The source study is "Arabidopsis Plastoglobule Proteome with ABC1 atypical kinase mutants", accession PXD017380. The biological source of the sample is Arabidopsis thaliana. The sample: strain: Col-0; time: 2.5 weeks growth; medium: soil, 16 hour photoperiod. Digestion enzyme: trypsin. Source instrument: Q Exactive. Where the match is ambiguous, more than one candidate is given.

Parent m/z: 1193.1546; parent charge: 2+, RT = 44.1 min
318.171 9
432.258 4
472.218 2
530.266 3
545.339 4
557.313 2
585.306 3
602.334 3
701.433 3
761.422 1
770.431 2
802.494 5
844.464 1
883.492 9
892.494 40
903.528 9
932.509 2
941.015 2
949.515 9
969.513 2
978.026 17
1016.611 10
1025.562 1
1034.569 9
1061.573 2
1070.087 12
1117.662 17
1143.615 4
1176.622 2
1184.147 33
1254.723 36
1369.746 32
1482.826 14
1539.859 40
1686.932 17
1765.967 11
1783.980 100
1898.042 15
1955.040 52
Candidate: VFAIGNPFGLDHTLTTGVISGLR (99%)
Modified residues: none
Chemical formula: C109H173N29O31
Calculated monoisotopic mass: 2384.2852 Da
Precursor mass error: +3.9 ppm
Backbone bonds with an ion: 18 of 22
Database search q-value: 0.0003
Order not fixed by the main ion series: G17-V18, S20-R23
Peak assignments: y4 (432.258) | int PFGLD (530.266) | y5 (545.339) | b6-NH3 (585.306) | b6 (602.334) | y7 (701.433) | y15-H2O++ (761.422) | y15++ (770.431) | y8 (802.494) | y17-H2O++ (883.492) | y17++ (892.494) | y9 (903.528) | y18-NH3++ (941.015) | y18++ (949.515) | y19-NH3++ (969.513) | y19++ (978.026) | y10 (1016.611) | y20-H2O++ (1025.562) | y20++ (1034.569) | y21-NH3++ (1061.573) | y21++ (1070.087) | y11 (1117.662) | y22++ (1143.615) | p-H2O++ (1184.147) | y12 (1254.723) | y13 (1369.746) | y14 (1482.826) | y15 (1539.859) | y16 (1686.932) | y17-H2O (1765.967) | y17 (1783.980) | y18 (1898.042) | y19 (1955.040)